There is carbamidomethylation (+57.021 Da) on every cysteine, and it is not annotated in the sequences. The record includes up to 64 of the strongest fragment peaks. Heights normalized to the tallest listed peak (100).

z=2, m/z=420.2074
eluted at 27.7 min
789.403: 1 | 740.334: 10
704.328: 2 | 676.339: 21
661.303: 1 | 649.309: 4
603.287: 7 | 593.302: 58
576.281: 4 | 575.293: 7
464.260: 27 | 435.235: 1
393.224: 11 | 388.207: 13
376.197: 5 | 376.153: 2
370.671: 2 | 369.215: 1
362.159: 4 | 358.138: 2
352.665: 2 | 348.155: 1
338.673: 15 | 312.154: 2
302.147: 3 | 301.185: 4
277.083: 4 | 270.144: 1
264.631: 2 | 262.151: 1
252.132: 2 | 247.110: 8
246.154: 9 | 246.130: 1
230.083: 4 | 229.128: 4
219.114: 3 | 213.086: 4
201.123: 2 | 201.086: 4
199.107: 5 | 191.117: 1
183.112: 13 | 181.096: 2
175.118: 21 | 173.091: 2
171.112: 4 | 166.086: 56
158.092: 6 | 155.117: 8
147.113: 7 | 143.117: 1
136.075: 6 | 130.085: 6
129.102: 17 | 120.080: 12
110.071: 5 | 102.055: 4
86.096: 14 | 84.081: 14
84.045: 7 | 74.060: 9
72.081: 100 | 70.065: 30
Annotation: 175.118 [y1 +R], 246.154 [y2 +A], 393.224 [y3 +F], 464.260 [y4 +A], 593.302 [y5 +E], 740.334 [y6 +M(ox)], 370.671 [y6++], 247.110 [b2 +VM(ox)], 376.153 [b3 +E], 158.092 [y1-NH3], 229.128 [y2-NH3], 376.197 [y3-NH3], 575.293 [y5-H2O], 576.281 [y5-NH3], 676.339 [y6-CH4SO], 338.673 [y6-CH4SO++], 362.159 [y6-NH3++], 183.112 [b2-CH4SO], 312.154 [b3-CH4SO], 358.138 [b3-H2O], 219.114 [a2], 348.155 [a3], 388.207 [precursor-CH4SO++], 173.091 [int. EA-CO], 201.086 [int. EA], 277.083 [int. M(ox)E], 72.081 [Imm-V], 84.045 [Imm-E-H2O], 102.055 [Imm-E], 120.080 [Imm-F]
Leading candidate: VM(ox)EAFAR
Reliability: firm
Modifications: oxidation on M2 | Formula: C36H58N10O11S | Error: -0.6 ppm | Share of listed intensity explained: 62% | Bonds covered: 6 of 6 | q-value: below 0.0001 | Observed mass: 838.400 Da

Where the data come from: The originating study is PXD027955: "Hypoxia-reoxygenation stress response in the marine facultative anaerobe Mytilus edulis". Source organism: Mytilus edulis. Conditions of this sample: material: digestive gland mitochondria; extract: phosphoprotein enrichment; treatment: normoxic control. Proteins were digested with trypsin. The experiment used Q Exactive as its mass spectrometer.